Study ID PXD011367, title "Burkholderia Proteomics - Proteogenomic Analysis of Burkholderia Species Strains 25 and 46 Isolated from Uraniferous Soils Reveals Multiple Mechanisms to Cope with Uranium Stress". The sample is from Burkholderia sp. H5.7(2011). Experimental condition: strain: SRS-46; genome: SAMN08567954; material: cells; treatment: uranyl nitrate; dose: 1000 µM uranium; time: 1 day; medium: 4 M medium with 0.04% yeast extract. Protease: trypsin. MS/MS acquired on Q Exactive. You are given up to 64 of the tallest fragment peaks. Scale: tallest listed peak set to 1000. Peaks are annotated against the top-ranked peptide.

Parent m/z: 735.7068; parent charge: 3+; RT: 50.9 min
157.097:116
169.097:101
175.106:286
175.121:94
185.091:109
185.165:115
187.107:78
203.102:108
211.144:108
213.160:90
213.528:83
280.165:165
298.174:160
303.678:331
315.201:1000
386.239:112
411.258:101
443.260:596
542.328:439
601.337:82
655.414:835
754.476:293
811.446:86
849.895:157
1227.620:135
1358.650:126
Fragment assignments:
mz,ion
157.097,VG internal
169.097,AP internal
175.106,a(2)
185.091,b(2)-H2O
185.165,VL-CO internal
203.102,b(2)
213.160,VL internal
298.174,y(3)-NH3
315.201,y(3)
386.239,y(4)
411.258,PSII internal
443.260,y(5)
542.328,y(6)
655.414,y(7)
754.476,y(8)
1227.620,y(12)
1358.650,y(13)
Potential peptides:
  TTPSIIAYMDDNEVLVGAPAK (prob. 0.90)
Modifications: none
Calculated monoisotopic mass: 2204.1035 Da
Share of listed intensity explained: 80%
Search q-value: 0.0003
Order not shown by the fragments: P3-Y8, D10-E13, P19-K21